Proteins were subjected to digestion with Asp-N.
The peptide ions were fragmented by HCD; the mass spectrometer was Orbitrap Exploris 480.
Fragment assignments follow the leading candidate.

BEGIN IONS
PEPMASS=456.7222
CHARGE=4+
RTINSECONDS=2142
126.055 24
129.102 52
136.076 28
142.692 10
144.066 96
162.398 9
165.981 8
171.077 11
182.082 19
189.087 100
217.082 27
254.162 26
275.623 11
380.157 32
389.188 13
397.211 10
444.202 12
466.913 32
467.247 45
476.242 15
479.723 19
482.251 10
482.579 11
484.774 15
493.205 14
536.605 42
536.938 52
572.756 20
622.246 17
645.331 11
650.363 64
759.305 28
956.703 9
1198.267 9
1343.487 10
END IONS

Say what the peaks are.
y1 182.082, y4 493.205, y5 622.246, y6 759.305, y6(2+) 380.157, y7(2+) 444.202, y8(2+) 479.723, y10(2+) 572.756, y14(3+) 536.605, b2 217.082, a2 189.087, int PLAD 397.211, int PRPLAD 650.363, imm Y 136.076, y14(3+) isotope 536.938

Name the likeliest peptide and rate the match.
{"DTPRPLADAKHESSHY": "99%"}

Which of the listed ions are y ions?
y1, y4, y5, y6, y7, y8, y10 and y14.

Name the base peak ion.
Ion: a2. m/z: 189.087. Corresponds to the first 2 residues (DT), charge 1+, minus CO.